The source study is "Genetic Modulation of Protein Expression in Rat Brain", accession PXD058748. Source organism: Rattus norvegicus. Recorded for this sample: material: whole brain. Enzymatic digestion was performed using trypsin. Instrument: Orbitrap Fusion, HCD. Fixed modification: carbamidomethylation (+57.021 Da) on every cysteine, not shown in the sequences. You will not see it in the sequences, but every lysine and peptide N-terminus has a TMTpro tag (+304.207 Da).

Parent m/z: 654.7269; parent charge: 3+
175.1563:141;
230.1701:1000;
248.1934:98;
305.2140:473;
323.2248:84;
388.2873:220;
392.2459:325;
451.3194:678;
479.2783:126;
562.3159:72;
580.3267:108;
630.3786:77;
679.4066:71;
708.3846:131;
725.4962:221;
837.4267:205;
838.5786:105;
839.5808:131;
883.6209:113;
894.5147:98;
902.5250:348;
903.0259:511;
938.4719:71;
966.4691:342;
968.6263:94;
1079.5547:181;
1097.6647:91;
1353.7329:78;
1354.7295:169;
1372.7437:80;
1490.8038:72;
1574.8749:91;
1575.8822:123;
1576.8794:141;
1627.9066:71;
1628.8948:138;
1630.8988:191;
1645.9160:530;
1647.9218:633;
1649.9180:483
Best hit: SSTQEEIKK (0.99)
Mods: only the fixed ones; Molecular formula: C67[13C]21H151N15[15N]6O27; Precursor error: -1.3 ppm; Intensity explained: 32%; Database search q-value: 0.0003; Order not shown by the fragments: none
Fragment ions:
175.1563:141 (unknown);
230.1701:1000 (unknown);
248.1934:98 (unknown);
305.2140:473 (whole tag);
323.2248:84 (unknown);
388.2873:220 (unknown);
392.2459:325 (b1);
451.3194:678 (y1);
479.2783:126 (b2);
562.3159:72 (b3-H2O);
580.3267:108 (b3);
630.3786:77 (unknown);
679.4066:71 (unknown);
708.3846:131 (b4);
725.4962:221 (unknown);
837.4267:205 (b5);
838.5786:105 (unknown);
839.5808:131 (unknown);
883.6209:113 (y2);
894.5147:98 (unknown);
902.5250:348 (unknown);
903.0259:511 (unknown);
938.4719:71 (a6);
966.4691:342 (b6);
968.6263:94 (unknown);
1079.5547:181 (b7);
1097.6647:91 (unknown);
1353.7329:78 (unknown);
1354.7295:169 (unknown);
1372.7437:80 (unknown);
1490.8038:72 (unknown);
1574.8749:91 (unknown);
1575.8822:123 (unknown);
1576.8794:141 (unknown);
1627.9066:71 (unknown);
1628.8948:138 (unknown);
1630.8988:191 (unknown);
1645.9160:530 (unknown);
1647.9218:633 (unknown);
1649.9180:483 (unknown)